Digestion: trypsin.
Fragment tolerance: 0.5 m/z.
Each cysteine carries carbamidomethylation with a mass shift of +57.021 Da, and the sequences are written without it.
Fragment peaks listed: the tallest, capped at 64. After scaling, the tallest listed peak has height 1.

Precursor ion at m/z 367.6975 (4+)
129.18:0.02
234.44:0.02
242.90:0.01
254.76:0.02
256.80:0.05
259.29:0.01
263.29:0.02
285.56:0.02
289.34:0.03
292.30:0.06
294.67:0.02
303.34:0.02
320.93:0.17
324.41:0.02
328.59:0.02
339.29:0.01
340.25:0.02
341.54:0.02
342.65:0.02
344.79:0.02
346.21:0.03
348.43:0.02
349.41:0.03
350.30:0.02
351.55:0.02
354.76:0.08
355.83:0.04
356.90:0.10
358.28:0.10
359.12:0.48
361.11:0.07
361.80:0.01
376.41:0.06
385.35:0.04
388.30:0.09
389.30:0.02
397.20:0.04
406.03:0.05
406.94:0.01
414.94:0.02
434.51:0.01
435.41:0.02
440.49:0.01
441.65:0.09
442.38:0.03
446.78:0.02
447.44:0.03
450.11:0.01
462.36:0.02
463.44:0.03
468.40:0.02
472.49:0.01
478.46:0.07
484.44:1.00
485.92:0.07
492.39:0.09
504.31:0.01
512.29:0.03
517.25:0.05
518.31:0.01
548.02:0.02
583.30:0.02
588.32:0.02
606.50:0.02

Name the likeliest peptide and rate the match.
QKVETLEDKYSK
Confidence: 0.99

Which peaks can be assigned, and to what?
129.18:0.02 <?>
234.44:0.02 <?>
242.90:0.01 <?>
254.76:0.02 <?>
256.80:0.05 <b2>
259.29:0.01 <?>
263.29:0.02 <?>
285.56:0.02 <?>
289.34:0.03 <?>
292.30:0.06 <?>
294.67:0.02 <?>
303.34:0.02 <?>
320.93:0.17 <y5 2+>
324.41:0.02 <?>
328.59:0.02 <?>
339.29:0.01 <?>
340.25:0.02 <?>
341.54:0.02 <?>
342.65:0.02 <?>
344.79:0.02 <?>
346.21:0.03 <?>
348.43:0.02 <?>
349.41:0.03 <?>
350.30:0.02 <?>
351.55:0.02 <?>
354.76:0.08 <?>
355.83:0.04 <?>
356.90:0.10 <?>
358.28:0.10 <?>
359.12:0.48 <?>
361.11:0.07 <?>
361.80:0.01 <?>
376.41:0.06 <?>
385.35:0.04 <?>
388.30:0.09 <?>
389.30:0.02 <?>
397.20:0.04 <?>
406.03:0.05 <?>
406.94:0.01 <?>
414.94:0.02 <?>
434.51:0.01 <?>
435.41:0.02 <?>
440.49:0.01 <?>
441.65:0.09 <y7 2+>
442.38:0.03 <?>
446.78:0.02 <?>
447.44:0.03 <?>
450.11:0.01 <?>
462.36:0.02 <?>
463.44:0.03 <?>
468.40:0.02 <?>
472.49:0.01 <?>
478.46:0.07 <?>
484.44:1.00 <?>
485.92:0.07 <?>
492.39:0.09 <y8 2+>
504.31:0.01 <?>
512.29:0.03 <?>
517.25:0.05 <?>
518.31:0.01 <?>
548.02:0.02 <?>
583.30:0.02 <?>
588.32:0.02 <?>
606.50:0.02 <?>

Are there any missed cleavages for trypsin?
2, located after K2 and K9.